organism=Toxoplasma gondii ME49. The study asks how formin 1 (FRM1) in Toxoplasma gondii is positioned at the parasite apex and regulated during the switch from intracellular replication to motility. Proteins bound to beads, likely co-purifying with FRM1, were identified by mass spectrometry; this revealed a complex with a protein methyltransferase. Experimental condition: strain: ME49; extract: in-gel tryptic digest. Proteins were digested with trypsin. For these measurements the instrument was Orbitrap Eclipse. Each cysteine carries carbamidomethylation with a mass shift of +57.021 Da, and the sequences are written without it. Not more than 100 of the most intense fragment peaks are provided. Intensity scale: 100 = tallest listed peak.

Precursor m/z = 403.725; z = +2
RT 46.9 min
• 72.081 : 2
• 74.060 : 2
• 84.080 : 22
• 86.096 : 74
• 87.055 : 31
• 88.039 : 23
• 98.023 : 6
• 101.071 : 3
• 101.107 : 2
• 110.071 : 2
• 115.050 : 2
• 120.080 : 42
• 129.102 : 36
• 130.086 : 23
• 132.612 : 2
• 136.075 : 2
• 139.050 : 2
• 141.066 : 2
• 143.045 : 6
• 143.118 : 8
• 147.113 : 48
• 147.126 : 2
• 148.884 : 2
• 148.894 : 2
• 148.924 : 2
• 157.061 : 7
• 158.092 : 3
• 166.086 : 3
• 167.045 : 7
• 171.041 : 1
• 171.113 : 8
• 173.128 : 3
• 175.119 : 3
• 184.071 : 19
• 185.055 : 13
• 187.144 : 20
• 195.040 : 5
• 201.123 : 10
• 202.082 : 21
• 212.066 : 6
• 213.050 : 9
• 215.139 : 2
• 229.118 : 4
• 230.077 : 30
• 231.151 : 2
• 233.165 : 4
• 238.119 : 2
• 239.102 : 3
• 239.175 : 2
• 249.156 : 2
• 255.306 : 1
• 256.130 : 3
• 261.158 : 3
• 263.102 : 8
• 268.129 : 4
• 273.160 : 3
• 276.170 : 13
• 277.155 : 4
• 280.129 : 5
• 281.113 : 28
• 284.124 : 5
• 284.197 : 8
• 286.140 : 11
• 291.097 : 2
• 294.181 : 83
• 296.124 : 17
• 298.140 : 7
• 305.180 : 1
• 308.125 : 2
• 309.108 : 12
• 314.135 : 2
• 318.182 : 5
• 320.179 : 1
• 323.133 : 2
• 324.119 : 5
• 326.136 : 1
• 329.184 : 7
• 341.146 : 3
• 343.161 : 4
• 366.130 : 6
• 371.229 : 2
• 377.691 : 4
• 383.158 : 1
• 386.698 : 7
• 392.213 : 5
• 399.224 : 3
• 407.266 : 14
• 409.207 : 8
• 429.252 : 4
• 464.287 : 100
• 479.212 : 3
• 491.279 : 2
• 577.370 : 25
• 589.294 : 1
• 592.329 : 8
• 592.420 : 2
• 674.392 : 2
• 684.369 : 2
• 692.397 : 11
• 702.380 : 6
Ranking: {"NDIGLFK": "almost certain"}
Modified residues: none
Molecular formula: C37H59N9O11
Monoisotopic mass: 805.4334 Da
Backbone bonds with an ion: 6 of 6
Protein: FACT complex subunit SSRP1 (SSRP1, A0A125YVQ6)
Position in protein: 38-44
Measured neutral mass: 805.435 Da
Peak labels:
m/z 147.11: y(1)
m/z 294.18: y(2)
m/z 407.27: y(3)
m/z 464.29: y(4)
m/z 577.37: y(5)
m/z 692.40: y(6)
m/z 230.08: b(2)
m/z 343.16: b(3)
m/z 129.10: y(1)-18
m/z 130.09: y(1)-17
m/z 276.17: y(2)-18
m/z 277.16: y(2)-17
m/z 674.39: y(6)-18
m/z 212.07: b(2)-18
m/z 213.05: b(2)-17
m/z 326.14: b(3)-17
m/z 383.16: b(4)-17
m/z 87.06: a(1)
m/z 202.08: a(2)
m/z 143.12: IG-28 internal
m/z 171.11: IG internal
m/z 201.12: DI-28 internal
m/z 229.12: DI internal
m/z 233.17: LF-28 internal
m/z 261.16: LF internal
m/z 284.20: IGL internal
m/z 286.14: DIG internal
m/z 318.18: GLF internal
m/z 399.22: DIGL internal
m/z 84.08: imm. K-17
m/z 86.10: imm. L/I
m/z 88.04: imm. D
m/z 101.11: imm. K
m/z 120.08: imm. F